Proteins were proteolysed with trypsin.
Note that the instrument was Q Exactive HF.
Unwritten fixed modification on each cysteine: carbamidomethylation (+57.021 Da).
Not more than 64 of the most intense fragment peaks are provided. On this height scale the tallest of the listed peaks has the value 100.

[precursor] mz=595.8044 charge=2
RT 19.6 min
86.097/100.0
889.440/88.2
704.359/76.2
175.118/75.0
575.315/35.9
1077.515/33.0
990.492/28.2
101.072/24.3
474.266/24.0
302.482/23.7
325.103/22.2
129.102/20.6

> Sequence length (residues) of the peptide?
The peptide has 11 residues.

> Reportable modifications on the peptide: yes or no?
No reportable modification.

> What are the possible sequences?
- LSTGQETALDR (confidence 99%)

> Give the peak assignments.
[(86.10, "Imm-L/I"), (889.44, "y8"), (704.36, "y6"), (175.12, "y1"), (575.32, "y5"), (1077.52, "y10"), (990.49, "y9"), (101.07, "Imm-Q"), (474.27, "y4")]

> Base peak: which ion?
m/z 86.097 = Imm-L/I; the immonium ion of leucine or isoleucine.

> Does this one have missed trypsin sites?
No, none.